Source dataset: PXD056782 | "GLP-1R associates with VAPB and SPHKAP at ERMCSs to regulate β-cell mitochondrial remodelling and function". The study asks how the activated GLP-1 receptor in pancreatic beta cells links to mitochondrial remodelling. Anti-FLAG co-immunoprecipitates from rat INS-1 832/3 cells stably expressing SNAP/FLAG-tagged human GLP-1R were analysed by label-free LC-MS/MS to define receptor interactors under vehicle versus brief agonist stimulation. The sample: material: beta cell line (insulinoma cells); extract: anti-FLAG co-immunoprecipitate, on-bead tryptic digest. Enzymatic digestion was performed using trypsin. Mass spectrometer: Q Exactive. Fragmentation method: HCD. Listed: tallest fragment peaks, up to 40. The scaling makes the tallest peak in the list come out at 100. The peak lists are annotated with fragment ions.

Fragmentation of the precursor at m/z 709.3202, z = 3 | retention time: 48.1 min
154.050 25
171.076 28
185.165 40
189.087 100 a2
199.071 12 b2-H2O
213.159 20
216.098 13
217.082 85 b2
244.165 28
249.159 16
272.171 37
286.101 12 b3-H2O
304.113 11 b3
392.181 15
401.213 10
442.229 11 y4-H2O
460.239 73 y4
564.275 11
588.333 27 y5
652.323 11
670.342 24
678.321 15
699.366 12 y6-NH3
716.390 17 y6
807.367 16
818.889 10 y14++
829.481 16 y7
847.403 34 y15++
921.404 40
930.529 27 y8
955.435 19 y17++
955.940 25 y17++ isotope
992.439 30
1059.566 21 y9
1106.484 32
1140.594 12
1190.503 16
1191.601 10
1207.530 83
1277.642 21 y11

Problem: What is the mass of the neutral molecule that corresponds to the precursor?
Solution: M = (m/z − 1.00728) × 3 = 2124.939 Da.

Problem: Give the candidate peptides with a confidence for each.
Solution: SESEGTEESMETLQKPSEK (0.99)

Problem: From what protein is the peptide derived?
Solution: Nucleolar RNA helicase 2 (Ddx21, Q3B8Q1), residues 11 to 29 (shared; other genes: 1).

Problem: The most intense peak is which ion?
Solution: mz=189.087; ion=a2; description=the first 2 residues (SE), charge 1+, minus CO

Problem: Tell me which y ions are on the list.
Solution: y4, y5, y6, y7, y8, y9, y11, y14, y15 and y17.

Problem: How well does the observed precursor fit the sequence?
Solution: Calculation gives m/z 709.3196, hence an error of +0.9 ppm.